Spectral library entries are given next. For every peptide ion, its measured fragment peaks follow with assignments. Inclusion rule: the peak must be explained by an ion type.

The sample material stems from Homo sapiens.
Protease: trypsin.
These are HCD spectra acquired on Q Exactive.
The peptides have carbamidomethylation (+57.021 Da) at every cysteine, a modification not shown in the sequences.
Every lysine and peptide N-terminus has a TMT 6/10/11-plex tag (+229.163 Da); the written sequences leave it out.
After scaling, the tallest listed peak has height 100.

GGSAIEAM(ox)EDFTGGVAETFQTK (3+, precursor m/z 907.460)
120.081 / 14 [imm(F)]; 230.170 / 59 [tag ion]; 302.134 / 8 [int. AET]; 376.276 / 54 [y1+]; 431.246 / 7 [b3+]; 477.323 / 66 [y2+]; 502.283 / 60 [b4+]; 587.371 / 27 [y3-H2O+];
588.360 / 13 [y3-NH3+]; 605.382 / 47 [y3+]; 615.366 / 61 [b5+]; 744.409 / 100 [b6+]; 752.449 / 46 [y4+]; 815.446 / 38 [b7+]; 853.495 / 37 [y5+]; 982.540 / 36 [y6+];
1053.578 / 55 [y7+]; 1142.549 / 18 [b10-CH4SO+]; 1266.686 / 24 [y10+]; 1514.805 / 8 [y12+]
How sure: 90%

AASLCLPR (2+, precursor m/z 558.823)
133.043 / 21 [imm(C(cam))]; 158.092 / 13 [y1-NH3+]; 175.119 / 16 [y1+]; 230.170 / 100 [tag ion]; 255.145 / 63 [y2-NH3+]; 272.172 / 23 [y2+]; 273.212 / 17 [a1+]; 301.208 / 21 [b1+];
372.244 / 14 [b2+]; 459.276 / 46 [b3+]; 572.360 / 59 [b4+]; 704.396 / 27 [a5+]; 732.390 / 80 [b5+]; 816.438 / 24 [y7+]; 845.473 / 20 [b6+]
How sure: 99%

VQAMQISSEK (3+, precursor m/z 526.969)
230.170 / 93 [tag ion]; 301.243 / 13 [a1+]; 329.238 / 33 [b1+]; 376.275 / 100 [y1+]; 429.302 / 5 [a2+]; 457.297 / 65 [b2+]; 487.308 / 8 [y2-H2O+]; 500.339 / 25 [a3+];
505.318 / 27 [y2+]; 592.350 / 48 [y3+]; 631.381 / 16 [a4+]; 659.374 / 73 [b4+]; 679.382 / 72 [y4+]; 759.440 / 15 [a5+]; 787.433 / 57 [b5+]; 792.466 / 15 [y5+]
How sure: 99%

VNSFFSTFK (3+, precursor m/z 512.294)
120.081 / 100 [imm(F)]; 230.170 / 36 [tag ion]; 301.244 / 9 [a1+]; 329.239 / 16 [b1+]; 376.276 / 55 [y1+]; 415.287 / 2 [a2+]; 443.282 / 29 [b2+]; 502.318 / 23 [a3+];
523.344 / 35 [y2+]; 530.314 / 61 [b3+]; 624.392 / 14 [y3+]; 649.387 / 26 [a4+]; 659.370 / 6 [b4-H2O+]; 677.382 / 33 [b4+]; 711.424 / 14 [y4+]; 796.456 / 5 [a5+];
824.454 / 5 [b5+]; 858.493 / 2 [y5+]; 893.473 / 4 [b6-H2O+]
How sure: 99%

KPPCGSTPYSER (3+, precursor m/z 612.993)
136.076 / 7 [imm(Y)]; 158.092 / 7 [y1-NH3+]; 175.119 / 40 [y1+]; 230.170 / 100 [tag ion]; 294.217 / 17 [b1++]; 543.312 / 19 [b6++]; 559.432 / 18 [a1+]; 577.250 / 6 [y10++];
587.430 / 26 [b1+]; 593.839 / 14 [b7++]; 625.776 / 31 [y11++]; 651.309 / 23 [y5+]; 896.409 / 15 [y8+]; 1056.443 / 14 [y9+]; 1153.495 / 16 [y10+]; 1232.534 / 6 [y11-H2O+];
1250.544 / 49 [y11+]
How sure: 99%